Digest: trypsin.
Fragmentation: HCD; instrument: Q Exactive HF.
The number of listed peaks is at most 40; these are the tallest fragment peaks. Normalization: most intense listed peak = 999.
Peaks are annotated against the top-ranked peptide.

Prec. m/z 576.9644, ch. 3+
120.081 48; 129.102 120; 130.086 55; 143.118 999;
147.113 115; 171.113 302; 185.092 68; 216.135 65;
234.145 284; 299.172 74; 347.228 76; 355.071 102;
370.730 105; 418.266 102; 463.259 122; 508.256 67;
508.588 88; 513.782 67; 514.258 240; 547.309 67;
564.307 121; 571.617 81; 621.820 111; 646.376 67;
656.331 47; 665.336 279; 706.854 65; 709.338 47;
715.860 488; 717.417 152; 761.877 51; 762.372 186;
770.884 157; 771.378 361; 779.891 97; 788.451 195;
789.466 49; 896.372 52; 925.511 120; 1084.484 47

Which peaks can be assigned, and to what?
147.113 is y1 +K; 234.145 is y2 +S; 347.228 is y3 +L; 418.266 is y4 +A; 547.309 is y5 +E; 646.376 is y6 +V; 717.417 is y7 +A; 788.451 is y8 +A; 925.511 is y9 +H; 463.259 is y9++; 513.782 is y10++ +T; 564.307 is y11++ +T; 621.820 is y12++ +D; 665.336 is y13++ +S; 715.860 is y14++ +T; 779.891 is y15++ +Q; 171.113 is b2 +GL; 299.172 is b3 +Q; 129.102 is y1-H2O; 130.086 is y1-NH3; 216.135 is y2-H2O; 656.331 is y13-H2O++; 706.854 is y14-H2O++; 770.884 is y15-H2O++; 771.378 is y15-NH3++; 143.118 is a2

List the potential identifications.
GLQTSDTTHAAVEALSK
Conf.: 99%
Other possibilities: n/a

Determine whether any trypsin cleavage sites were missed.
Count: 0.